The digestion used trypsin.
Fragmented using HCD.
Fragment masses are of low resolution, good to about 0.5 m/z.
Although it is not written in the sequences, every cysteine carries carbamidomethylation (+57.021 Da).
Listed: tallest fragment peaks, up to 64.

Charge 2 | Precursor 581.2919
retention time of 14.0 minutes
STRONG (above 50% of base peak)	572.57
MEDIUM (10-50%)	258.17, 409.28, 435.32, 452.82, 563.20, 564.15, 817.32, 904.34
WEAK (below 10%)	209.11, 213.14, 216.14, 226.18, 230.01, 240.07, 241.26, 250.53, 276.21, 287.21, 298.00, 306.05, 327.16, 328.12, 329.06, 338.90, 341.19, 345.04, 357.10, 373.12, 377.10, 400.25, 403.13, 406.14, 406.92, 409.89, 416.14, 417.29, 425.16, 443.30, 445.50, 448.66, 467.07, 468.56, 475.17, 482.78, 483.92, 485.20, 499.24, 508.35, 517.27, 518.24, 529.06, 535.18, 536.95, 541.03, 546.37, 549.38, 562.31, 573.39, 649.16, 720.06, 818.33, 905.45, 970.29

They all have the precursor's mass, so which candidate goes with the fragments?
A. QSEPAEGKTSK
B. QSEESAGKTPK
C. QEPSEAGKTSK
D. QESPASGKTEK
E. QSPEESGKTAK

D, that is, QESPASGKTEK.

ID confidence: 99%
What each peak is:
a2+: 230.01
b2-H2O+: 240.07
b2+ or y2-H2O+: 258.17
b3+: 345.04
y3+: 377.10
y8++: 409.28
b4-NH3+: 425.16
y9++: 452.82
y10++: 517.27
y5+: 562.31
parent-H2O++: 572.57
y6+: 649.16
y8+: 817.32
y8+ 13C: 818.33
y9+: 904.34
y9+ 13C: 905.45